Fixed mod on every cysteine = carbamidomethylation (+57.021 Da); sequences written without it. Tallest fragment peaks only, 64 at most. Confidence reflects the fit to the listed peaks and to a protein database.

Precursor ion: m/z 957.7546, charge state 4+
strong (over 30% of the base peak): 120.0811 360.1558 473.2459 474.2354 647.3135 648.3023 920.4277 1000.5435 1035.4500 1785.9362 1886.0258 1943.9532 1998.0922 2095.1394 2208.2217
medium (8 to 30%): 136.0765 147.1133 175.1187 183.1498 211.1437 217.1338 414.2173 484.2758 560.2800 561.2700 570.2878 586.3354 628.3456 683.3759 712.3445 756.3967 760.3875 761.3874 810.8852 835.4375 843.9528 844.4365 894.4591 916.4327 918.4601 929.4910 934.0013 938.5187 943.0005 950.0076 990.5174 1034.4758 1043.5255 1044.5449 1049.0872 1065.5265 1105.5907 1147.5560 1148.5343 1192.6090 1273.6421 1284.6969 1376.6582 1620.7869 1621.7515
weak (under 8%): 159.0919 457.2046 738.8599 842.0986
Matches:
1. YLHTLQSLSTEKPSTVVLPLPFDLLN[+0.9840]CLSSPSNR, very strong
PTMs: deamidation on N26
Chemical formula: C171H275N43O54S
Calculated mass: 3826.9815 Da
Matched intensity: 65%
Cleavages seen: 19 of 33
Taxon: Homo sapiens
Neutral mass: 3826.989 Da
Residues the ladder does not order: Y1-H3, T4-L5, S7-E11, K12-T15, P21-F22, D23-L24, P31-N33
Annotation: imm(F) at 120.08; imm(Y) at 136.08; y1 at 175.12; LP-28 internal at 183.15; LP internal at 211.14; PFD internal at 360.16; b3 at 414.22; y4 at 473.25; PSTVV internal at 484.28; y5 at 560.28; PLPFD internal at 570.29; b5 at 628.35; y6 at 647.31; PLPFDL internal at 683.38; b6 at 756.40; y7 at 760.39; y14(2+) at 810.89; b15-17(2+) at 835.44; b15(2+) at 843.95; y8 at 920.43; b17-18(2+) at 934.00; b8-18 at 938.52; b17(2+) at 943.00; y9 at 1035.45; y10 at 1148.53; b11 at 1273.64; y12 at 1376.66; y14 at 1620.79; b16 at 1785.94; y17 at 1943.95; b18 at 1998.09; b19 at 2095.14; b20 at 2208.22

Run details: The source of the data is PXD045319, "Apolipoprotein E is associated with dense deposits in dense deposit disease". The biological source of the sample is Homo sapiens. Experimental condition: material: laser-microdissected glomeruli (FFPE kidney biopsy). The proteins were cleaved with trypsin.